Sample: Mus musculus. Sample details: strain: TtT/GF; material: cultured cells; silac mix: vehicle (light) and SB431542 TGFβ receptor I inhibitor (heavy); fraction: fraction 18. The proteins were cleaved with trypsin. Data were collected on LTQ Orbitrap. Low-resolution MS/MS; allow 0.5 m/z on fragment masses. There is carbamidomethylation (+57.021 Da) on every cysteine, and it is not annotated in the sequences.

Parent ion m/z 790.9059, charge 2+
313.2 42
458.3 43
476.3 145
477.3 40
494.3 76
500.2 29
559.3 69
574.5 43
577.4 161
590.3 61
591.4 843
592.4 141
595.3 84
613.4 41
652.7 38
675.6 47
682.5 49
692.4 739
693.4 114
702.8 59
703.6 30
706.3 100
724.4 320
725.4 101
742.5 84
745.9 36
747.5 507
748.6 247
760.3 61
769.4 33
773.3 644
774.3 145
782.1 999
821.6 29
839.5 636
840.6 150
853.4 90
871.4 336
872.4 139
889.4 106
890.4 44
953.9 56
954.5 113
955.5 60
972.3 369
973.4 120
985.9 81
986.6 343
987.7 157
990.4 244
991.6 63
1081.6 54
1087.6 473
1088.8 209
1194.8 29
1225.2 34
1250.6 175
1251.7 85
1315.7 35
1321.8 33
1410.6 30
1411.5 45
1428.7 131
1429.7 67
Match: TGTAYTFFTPNNIK(+6.02) (99%)
Mods: a heavy SILAC label on K14; Precursor mass error: -0.3 ppm; Share of listed intensity explained: 68%; Bond coverage: 9 of 13; From protein: Probable ATP-dependent RNA helicase DDX5 (Ddx5, Q61656); Residues: 438-451; Organism: Mus musculus; Neutral mass: 1579.797 Da
Peak labels: 591.4 y5; 692.4 y6; 839.5 y7; 986.6 y8; 1087.6 y9; 1250.6 y10; 1321.8 y11; 595.3 b6; 742.5 b7; 889.4 b8; 990.4 b9; 1315.7 b12; 1428.7 b13; 313.2 b4-H2O; 577.4 b6-H2O; 724.4 b7-H2O; 871.4 b8-H2O; 1410.6 b13-H2O; 476.3 y4-H2O or b5-H2O; 782.1 precursor-H2O^2; 592.4 y5 M+1; 693.4 y6 M+1; 725.4 b7-H2O M+1; 840.6 y7 M+1; 872.4 b8-H2O M+1; 890.4 b8 M+1; 987.7 y8 M+1; 991.6 b9 M+1; 1088.8 y9 M+1; 1251.7 y10 M+1; 1429.7 b13 M+1